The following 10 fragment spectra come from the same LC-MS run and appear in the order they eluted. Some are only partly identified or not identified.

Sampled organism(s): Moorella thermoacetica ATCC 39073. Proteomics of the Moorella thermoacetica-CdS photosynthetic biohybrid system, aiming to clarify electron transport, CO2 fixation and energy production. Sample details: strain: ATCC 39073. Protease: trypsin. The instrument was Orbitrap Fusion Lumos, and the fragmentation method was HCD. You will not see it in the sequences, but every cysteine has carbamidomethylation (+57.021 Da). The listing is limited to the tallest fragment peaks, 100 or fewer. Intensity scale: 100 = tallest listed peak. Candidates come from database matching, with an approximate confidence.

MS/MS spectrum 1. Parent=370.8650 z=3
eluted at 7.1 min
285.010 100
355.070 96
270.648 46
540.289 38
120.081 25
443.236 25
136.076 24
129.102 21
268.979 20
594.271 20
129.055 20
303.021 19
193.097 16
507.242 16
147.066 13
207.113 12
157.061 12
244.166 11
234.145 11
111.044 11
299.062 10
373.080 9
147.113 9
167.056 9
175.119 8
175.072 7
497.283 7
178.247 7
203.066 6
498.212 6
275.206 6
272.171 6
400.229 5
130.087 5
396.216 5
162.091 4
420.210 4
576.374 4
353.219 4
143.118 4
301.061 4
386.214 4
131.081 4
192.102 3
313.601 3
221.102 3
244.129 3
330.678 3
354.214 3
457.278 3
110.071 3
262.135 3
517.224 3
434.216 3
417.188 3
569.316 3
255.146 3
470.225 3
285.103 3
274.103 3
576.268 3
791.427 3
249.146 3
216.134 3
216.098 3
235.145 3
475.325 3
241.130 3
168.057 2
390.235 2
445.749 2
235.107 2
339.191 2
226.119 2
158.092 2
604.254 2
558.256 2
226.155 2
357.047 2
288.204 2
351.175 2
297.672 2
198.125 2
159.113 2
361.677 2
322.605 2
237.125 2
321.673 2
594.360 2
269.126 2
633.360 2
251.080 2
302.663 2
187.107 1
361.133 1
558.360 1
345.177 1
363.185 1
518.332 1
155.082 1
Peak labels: 147.11 (y1); 275.21 (y2); 390.24 (y3); 518.33 (y4); 633.36 (y5); 791.43 (y7); 396.22 (y7 2+); 445.75 (y8 2+); 129.10 (y1-H2O); 130.09 (y1-NH3); 187.11 (y3-NH3 2+); 193.10 (a2); 136.08 (Y immonium)
Proposed sequence: GYVSADKN(+0.98)KK (prob. 85%); something unlisted (prob. 15%)
Intensity explained: 12%

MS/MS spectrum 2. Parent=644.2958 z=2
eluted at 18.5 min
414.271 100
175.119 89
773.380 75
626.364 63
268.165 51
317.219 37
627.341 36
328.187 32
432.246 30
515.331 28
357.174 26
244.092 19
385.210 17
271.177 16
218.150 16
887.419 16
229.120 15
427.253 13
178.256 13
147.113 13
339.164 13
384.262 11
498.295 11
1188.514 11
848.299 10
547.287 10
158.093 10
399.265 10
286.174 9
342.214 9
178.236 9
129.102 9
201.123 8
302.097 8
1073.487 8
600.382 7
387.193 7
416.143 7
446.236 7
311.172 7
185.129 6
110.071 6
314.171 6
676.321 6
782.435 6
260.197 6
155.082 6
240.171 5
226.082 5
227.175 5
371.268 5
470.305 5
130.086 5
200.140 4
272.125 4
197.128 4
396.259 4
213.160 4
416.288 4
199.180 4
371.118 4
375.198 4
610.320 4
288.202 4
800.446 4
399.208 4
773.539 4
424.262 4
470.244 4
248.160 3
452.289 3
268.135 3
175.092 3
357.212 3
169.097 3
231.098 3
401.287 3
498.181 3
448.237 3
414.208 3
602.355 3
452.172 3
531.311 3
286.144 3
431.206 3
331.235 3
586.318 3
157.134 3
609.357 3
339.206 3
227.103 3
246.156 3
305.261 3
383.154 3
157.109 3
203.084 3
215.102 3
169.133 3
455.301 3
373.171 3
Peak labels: 175.12 (y1); 375.20 (y3); 446.24 (y4); 547.29 (y5); 676.32 (y6); 773.38 (y7); 387.19 (y7 2+); 887.42 (y8); 1073.49 (y10); 1188.51 (y11); 215.10 (b2); 272.13 (b3); 157.11 (y1-H2O); 158.09 (y1-NH3); 383.15 (b4-H2O); 498.18 (b5-NH3); 302.10 (N(+0.98)GE internal); 373.17 (ETAA internal); 416.14 (N(+0.98)GEN internal)
Proposed sequence: VN(+0.98)GENPETAAER (prob. 99%)
Intensity explained: 25%

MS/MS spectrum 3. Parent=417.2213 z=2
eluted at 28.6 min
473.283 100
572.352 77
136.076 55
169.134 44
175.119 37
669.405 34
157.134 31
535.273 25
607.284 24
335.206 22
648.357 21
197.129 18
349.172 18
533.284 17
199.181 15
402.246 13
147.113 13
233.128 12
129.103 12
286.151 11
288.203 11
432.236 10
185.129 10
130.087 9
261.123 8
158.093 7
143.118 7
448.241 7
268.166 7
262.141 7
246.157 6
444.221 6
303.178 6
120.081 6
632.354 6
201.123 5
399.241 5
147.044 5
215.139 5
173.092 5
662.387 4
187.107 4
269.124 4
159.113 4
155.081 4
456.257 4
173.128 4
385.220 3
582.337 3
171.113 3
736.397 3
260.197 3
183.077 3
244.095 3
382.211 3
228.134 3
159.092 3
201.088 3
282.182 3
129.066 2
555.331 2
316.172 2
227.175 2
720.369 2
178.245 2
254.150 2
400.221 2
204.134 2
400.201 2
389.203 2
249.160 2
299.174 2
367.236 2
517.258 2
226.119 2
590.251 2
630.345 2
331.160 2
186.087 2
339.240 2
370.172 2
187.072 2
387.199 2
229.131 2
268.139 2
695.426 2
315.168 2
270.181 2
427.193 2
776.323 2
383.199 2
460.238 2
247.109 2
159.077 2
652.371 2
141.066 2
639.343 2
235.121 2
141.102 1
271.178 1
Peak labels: 175.12 (y1); 246.16 (y2); 432.24 (y3); 533.28 (y4); 632.35 (y5); 201.09 (b2); 158.09 (y1-NH3); 229.13 (y2-NH3); 183.08 (b2-H2O); 173.09 (a2); 159.09 (W immonium)
Proposed sequence: EAVTWAR with an M+1 precursor (prob. 65%); something unlisted (prob. 35%)

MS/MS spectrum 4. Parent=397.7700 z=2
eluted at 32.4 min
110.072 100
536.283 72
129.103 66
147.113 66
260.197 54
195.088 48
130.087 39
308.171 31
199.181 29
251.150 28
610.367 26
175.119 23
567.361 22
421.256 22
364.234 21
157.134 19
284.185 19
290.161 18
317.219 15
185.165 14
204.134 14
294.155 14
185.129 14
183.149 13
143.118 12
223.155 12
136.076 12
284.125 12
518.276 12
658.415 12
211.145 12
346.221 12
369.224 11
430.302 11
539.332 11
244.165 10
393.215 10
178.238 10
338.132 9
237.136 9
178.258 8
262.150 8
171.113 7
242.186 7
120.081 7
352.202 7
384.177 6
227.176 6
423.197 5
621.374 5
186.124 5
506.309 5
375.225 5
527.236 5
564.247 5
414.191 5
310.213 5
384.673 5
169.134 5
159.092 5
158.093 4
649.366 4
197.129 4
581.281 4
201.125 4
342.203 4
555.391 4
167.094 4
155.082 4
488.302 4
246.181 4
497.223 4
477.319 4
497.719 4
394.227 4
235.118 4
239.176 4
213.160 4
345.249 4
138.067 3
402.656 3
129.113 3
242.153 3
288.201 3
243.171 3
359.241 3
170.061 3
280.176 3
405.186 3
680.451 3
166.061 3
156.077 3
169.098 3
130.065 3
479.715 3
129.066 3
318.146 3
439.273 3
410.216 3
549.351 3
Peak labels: 147.11 (y1); 204.13 (y2); 317.22 (y3); 430.30 (y4); 567.36 (y5); 284.19 (y5 2+); 680.45 (y6); 227.18 (b2); 364.23 (b3); 477.32 (b4); 129.10 (y1-H2O); 130.09 (y1-NH3); 186.12 (y2-H2O); 346.22 (b3-H2O); 199.18 (a2); 421.26 (HLLG internal); 110.07 (H immonium)
Proposed sequence: LIHLLGK with an M+1 precursor (prob. 99%)
Intensity explained: 37%

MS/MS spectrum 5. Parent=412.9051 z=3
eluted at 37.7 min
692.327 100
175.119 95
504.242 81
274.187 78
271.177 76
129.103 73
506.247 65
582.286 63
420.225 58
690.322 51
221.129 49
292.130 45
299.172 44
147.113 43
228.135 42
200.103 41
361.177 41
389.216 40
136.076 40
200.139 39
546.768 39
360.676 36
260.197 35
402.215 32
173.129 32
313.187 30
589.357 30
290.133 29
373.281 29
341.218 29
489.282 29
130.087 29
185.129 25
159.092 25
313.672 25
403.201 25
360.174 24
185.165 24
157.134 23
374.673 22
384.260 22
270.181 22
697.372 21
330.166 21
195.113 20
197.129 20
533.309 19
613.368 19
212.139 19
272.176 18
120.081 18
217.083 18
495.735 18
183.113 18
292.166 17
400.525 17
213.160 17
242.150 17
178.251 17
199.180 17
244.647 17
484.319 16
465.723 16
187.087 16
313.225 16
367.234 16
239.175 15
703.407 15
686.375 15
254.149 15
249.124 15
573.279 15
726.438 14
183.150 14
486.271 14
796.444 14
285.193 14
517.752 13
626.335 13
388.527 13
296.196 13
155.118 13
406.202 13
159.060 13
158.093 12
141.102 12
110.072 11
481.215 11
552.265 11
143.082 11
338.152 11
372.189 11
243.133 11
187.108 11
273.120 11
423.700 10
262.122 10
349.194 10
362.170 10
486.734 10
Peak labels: 147.11 (y1); 260.20 (y2); 373.28 (y3); 589.36 (y5); 292.17 (b2); 420.23 (b3); 533.31 (b4); 129.10 (y1-H2O); 130.09 (y1-NH3); 484.32 (y4-H2O); 686.38 (y6-NH3); 402.22 (b3-H2O); 403.20 (b3-NH3); 423.70 (b7-NH3 2+); 136.08 (Y immonium)
Proposed sequence: KYQINSELLK with an M+1 precursor (prob. 99%)
Intensity explained: 18%

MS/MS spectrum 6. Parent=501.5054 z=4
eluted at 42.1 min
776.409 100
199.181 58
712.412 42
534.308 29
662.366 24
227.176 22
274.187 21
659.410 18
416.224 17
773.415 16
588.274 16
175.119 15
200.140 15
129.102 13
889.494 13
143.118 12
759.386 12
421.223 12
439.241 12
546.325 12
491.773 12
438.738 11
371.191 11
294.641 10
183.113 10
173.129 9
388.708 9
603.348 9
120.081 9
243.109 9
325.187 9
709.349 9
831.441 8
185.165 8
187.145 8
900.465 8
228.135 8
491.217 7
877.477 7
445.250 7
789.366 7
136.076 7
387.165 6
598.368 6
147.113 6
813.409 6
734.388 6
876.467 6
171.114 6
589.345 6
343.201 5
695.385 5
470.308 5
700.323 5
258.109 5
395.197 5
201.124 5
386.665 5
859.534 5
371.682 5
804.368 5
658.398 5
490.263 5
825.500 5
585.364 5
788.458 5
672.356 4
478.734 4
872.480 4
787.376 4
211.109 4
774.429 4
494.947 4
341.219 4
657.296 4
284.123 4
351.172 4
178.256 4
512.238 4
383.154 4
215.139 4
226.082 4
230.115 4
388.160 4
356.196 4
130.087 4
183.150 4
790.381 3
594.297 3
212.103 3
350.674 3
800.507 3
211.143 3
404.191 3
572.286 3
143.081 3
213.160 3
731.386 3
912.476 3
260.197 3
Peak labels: 147.11 (y1); 404.19 (y3); 572.29 (y5); 709.35 (y6); 171.11 (b2); 129.10 (y1-H2O); 130.09 (y1-NH3); 387.17 (y3-NH3); 143.12 (a2); 136.08 (Y immonium)
Proposed sequence: GLNQEGPAYIHIHAPCPK with an M+1 precursor (prob. 25%); something unlisted (prob. 75%)

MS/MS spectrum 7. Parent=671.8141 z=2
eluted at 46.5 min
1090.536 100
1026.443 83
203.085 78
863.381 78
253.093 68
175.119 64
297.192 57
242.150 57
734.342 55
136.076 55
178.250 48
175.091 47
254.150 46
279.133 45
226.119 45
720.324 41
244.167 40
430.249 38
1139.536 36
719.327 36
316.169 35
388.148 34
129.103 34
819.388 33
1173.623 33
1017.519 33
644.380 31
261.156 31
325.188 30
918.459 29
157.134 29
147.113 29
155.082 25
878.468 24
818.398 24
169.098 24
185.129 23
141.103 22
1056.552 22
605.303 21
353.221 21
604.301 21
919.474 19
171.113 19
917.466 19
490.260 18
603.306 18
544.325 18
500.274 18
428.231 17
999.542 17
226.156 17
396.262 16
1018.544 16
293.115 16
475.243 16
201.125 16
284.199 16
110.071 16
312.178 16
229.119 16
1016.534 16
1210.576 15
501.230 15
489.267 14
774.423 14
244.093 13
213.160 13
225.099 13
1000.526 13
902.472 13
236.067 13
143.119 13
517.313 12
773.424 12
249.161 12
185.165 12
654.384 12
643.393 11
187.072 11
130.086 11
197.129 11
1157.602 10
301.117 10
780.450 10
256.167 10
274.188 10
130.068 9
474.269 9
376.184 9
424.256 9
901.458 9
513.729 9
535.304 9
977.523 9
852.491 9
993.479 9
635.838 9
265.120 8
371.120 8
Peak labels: 175.12 (y1); 312.18 (y2); 475.24 (y3); 603.31 (y4); 734.34 (y5); 863.38 (y6); 1026.44 (y7); 513.73 (y7 2+); 1139.54 (y8); 1210.58 (y9); 203.09 (b2); 316.17 (b3); 175.09 (a2); 110.07 (H immonium); 136.08 (Y immonium)
Proposed sequence: MALYEMQYHR with an M+1 precursor (prob. 90%)
Intensity explained: 25%

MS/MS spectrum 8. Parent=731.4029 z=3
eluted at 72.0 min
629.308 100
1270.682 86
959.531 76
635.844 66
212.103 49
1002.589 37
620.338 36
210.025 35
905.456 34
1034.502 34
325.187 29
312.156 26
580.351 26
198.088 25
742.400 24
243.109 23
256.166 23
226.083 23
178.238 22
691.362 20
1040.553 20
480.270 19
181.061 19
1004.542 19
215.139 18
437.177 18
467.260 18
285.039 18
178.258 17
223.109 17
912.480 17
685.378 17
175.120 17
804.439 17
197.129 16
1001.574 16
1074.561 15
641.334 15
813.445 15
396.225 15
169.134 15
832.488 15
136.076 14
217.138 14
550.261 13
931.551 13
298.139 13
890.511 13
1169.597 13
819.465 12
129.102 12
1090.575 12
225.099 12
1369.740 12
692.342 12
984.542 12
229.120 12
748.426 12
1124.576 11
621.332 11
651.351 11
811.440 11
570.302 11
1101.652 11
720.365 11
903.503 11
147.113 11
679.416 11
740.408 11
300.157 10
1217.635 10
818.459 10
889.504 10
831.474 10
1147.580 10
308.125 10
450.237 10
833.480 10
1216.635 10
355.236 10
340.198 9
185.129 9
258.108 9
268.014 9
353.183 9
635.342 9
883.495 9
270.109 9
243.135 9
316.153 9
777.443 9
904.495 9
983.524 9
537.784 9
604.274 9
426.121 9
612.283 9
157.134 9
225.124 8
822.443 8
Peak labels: 147.11 (y1); 620.34 (y5); 959.53 (y8); 480.27 (y8 2+); 1074.56 (y9); 537.78 (y9 2+); 1270.68 (y11); 635.84 (y11 2+); 1369.74 (y12); 685.38 (y12 2+); 777.44 (y14 2+); 243.11 (b2); 822.44 (b8); 129.10 (y1-H2O); 225.10 (b2-H2O); 226.08 (b2-NH3); 437.18 (b4-NH3); 550.26 (b5-NH3); 692.34 (b7-NH3); 804.44 (b8-H2O); 903.50 (b9-H2O); 904.50 (b9-NH3); 256.17 (LAA internal); 312.16 (PVD internal); 325.19 (PNL internal); 340.20 (PNK internal); 355.24 (AALV internal); 396.23 (PNLA internal); 467.26 (PNLAA internal); 651.35 (PVDPNK internal); 136.08 (Y immonium)
Proposed sequence: QNPNLAALVPVDPNKPYNVK with an M+1 precursor (prob. 90%)
Intensity explained: 38%

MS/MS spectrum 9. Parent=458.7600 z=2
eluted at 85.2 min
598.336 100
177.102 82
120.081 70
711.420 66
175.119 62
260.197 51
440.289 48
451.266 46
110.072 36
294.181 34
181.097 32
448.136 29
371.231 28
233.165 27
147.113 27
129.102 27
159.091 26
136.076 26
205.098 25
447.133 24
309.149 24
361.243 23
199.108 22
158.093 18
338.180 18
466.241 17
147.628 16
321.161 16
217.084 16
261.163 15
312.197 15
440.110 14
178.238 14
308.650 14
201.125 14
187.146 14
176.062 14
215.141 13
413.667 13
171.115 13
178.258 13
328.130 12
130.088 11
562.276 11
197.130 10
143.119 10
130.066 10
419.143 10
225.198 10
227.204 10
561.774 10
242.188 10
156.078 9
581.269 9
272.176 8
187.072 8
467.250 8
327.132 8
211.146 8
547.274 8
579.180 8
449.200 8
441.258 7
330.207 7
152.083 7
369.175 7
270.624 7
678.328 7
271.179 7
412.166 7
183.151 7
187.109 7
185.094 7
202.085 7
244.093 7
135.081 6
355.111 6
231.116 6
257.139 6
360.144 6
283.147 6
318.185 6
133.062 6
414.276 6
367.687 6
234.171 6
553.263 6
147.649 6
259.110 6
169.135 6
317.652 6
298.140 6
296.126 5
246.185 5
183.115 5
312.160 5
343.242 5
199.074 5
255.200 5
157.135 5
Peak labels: 175.12 (y1); 338.18 (y2); 451.27 (y3); 598.34 (y4); 711.42 (y5); 205.10 (b2); 318.19 (b3); 158.09 (y1-NH3); 177.10 (a2); 120.08 (F immonium); 136.08 (Y immonium)
Proposed sequence: GFLFIYR with an M+1 precursor (prob. 95%)
Intensity explained: 32%

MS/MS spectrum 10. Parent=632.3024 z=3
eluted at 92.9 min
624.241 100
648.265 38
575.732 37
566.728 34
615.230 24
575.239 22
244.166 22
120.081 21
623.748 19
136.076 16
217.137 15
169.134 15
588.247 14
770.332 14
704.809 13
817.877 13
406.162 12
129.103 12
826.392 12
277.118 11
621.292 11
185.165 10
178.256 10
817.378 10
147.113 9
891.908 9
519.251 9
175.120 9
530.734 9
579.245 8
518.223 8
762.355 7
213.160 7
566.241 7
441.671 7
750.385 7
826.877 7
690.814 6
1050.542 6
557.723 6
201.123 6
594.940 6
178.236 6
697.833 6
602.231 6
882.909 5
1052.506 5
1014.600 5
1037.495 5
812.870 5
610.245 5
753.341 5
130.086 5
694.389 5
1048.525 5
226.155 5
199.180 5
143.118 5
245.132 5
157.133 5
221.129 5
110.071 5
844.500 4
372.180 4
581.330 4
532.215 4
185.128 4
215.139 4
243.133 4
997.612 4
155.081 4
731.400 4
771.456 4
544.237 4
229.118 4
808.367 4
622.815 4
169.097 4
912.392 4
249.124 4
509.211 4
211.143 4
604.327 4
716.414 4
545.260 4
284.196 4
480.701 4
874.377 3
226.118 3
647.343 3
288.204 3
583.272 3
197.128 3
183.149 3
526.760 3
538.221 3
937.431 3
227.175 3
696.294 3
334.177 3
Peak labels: no ion series assigned
Proposed sequence: not identified